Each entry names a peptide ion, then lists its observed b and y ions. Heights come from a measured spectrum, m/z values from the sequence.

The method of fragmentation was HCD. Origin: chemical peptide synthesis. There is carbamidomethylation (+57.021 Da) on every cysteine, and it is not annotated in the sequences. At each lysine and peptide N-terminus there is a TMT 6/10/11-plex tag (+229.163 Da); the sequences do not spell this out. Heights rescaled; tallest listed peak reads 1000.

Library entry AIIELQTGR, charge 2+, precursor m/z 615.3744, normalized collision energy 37
```text
m=175.119 h=340 (y(1)),
m=232.140 h=100 (y(2)),
m=301.207 h=690 (b(1)),
m=333.188 h=100 (y(3)),
m=414.291 h=540 (b(2)),
m=461.247 h=70 (y(4)),
m=527.375 h=380 (b(3)),
m=574.331 h=470 (y(5)),
m=656.418 h=1000 (b(4)),
m=703.373 h=180 (y(6)),
m=769.502 h=350 (b(5)),
m=816.457 h=300 (y(7)),
m=897.561 h=170 (b(6)),
m=929.541 h=280 (y(8)),
m=998.608 h=40 (b(7))
```

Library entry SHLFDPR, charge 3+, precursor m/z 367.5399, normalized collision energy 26
```text
m=175.119 h=100 (y(1)),
m=227.634 h=130 (b(2)^2+),
m=272.172 h=1000 (y(2)),
m=284.176 h=120 (b(3)^2+),
m=317.202 h=40 (b(1)),
m=357.710 h=30 (b(4)^2+),
m=415.224 h=320 (b(5)^2+),
m=454.261 h=440 (b(2)),
m=534.267 h=30 (y(4)),
m=567.345 h=50 (b(3))
```

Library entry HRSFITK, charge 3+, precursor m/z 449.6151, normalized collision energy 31
```text
m=239.165 h=40 (y(2)^2+),
m=262.169 h=190 (b(2)^2+),
m=295.707 h=20 (y(3)^2+),
m=305.685 h=90 (b(3)^2+),
m=367.229 h=50 (b(1)),
m=376.276 h=850 (y(1)),
m=379.219 h=110 (b(4)^2+),
m=435.761 h=120 (b(5)^2+),
m=477.323 h=1000 (y(2)),
m=486.285 h=90 (b(6)^2+),
m=490.808 h=50 (y(6)^2+),
m=523.330 h=90 (b(2)),
m=590.407 h=270 (y(3)),
m=610.362 h=80 (b(3)),
m=737.476 h=130 (y(4)),
m=757.431 h=30 (b(4)),
m=824.508 h=160 (y(5)),
m=870.515 h=30 (b(5))
```

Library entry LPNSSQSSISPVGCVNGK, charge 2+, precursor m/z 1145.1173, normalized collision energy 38
```text
m=343.254 h=1000 (b(1)),
m=376.276 h=220 (y(1)),
m=433.297 h=380 (y(2)),
m=440.307 h=40 (b(2)),
m=547.340 h=440 (y(3)),
m=554.350 h=110 (b(3)),
m=641.382 h=100 (b(4)),
m=646.409 h=170 (y(4)),
m=728.414 h=90 (b(5)),
m=806.439 h=100 (y(5)),
m=856.473 h=150 (b(6)),
m=863.461 h=560 (y(6)),
m=943.505 h=120 (b(7)),
m=962.529 h=50 (y(7)),
m=973.994 h=60 (y(17)^2+),
m=1030.537 h=200 (b(8)),
m=1059.582 h=700 (y(8)),
m=1143.621 h=160 (b(9)),
m=1146.614 h=480 (y(9)),
m=1230.653 h=190 (b(10)),
m=1259.698 h=50 (y(10)),
m=1346.730 h=90 (y(11)),
m=1426.774 h=40 (b(12)),
m=1433.762 h=40 (y(12)),
m=1946.980 h=40 (y(17))
```

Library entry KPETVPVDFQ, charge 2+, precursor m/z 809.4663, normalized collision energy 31
```text
m=147.076 h=140 (y(1)),
m=294.145 h=80 (y(2)),
m=409.172 h=20 (y(3)),
m=507.323 h=440 (b(5)^2+),
m=555.850 h=120 (b(6)^2+),
m=587.428 h=290 (b(1)),
m=605.293 h=230 (y(5)),
m=605.384 h=170 (b(7)^2+),
m=662.897 h=1000 (b(8)^2+),
m=704.361 h=10 (y(6)),
m=736.432 h=140 (b(9)^2+),
m=813.523 h=50 (b(3)),
m=914.571 h=160 (b(4)),
m=1013.640 h=340 (b(5)),
m=1031.504 h=20 (y(9)),
m=1209.761 h=50 (b(7)),
m=1324.788 h=90 (b(8)),
m=1471.856 h=20 (b(9))
```

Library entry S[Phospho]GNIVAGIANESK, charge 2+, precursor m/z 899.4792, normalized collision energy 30
```text
m=376.276 h=380 (y(1)),
m=397.169 h=430 (b(1)),
m=454.190 h=40 (b(2)),
m=463.308 h=640 (y(2)),
m=568.233 h=260 (b(3)),
m=592.350 h=230 (y(3)),
m=681.317 h=410 (b(4)),
m=706.393 h=330 (y(4)),
m=777.430 h=740 (y(5)),
m=780.385 h=520 (b(5)),
m=908.444 h=120 (b(7)),
m=947.536 h=730 (y(7)),
m=1018.573 h=1000 (y(8)),
m=1021.528 h=170 (b(8)),
m=1092.565 h=80 (b(9)),
m=1117.641 h=580 (y(9)),
m=1206.608 h=30 (b(10)),
m=1230.725 h=150 (y(10)),
m=1335.651 h=70 (b(11)),
m=1344.768 h=40 (y(11)),
m=1401.790 h=240 (y(12))
```

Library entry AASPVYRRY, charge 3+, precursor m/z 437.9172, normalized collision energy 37
```text
m=247.645 h=20 (y(3)^2+),
m=301.207 h=100 (b(1)),
m=329.177 h=10 (y(4)^2+),
m=338.182 h=70 (y(2)),
m=372.244 h=290 (b(2)),
m=427.238 h=50 (y(6)^2+),
m=459.276 h=1000 (b(3)),
m=470.754 h=30 (y(7)^2+),
m=487.785 h=50 (b(7)^2+),
m=494.283 h=30 (y(3)),
m=506.272 h=70 (y(8)^2+),
m=655.398 h=80 (b(5)),
m=657.347 h=10 (y(4)),
m=818.461 h=20 (b(6)),
m=853.468 h=30 (y(6)),
m=940.500 h=20 (y(7)),
m=1011.537 h=10 (y(8))
```

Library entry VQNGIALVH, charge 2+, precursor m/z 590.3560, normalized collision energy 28
```text
m=156.077 h=1000 (y(1)),
m=255.145 h=240 (y(2)),
m=329.239 h=20 (b(1)),
m=368.229 h=40 (y(3)),
m=439.266 h=40 (y(4)),
m=571.340 h=20 (b(3)),
m=628.362 h=100 (b(4)),
m=741.446 h=190 (b(5)),
m=812.483 h=590 (b(6)),
m=925.567 h=790 (b(7)),
m=1024.635 h=960 (b(8))
```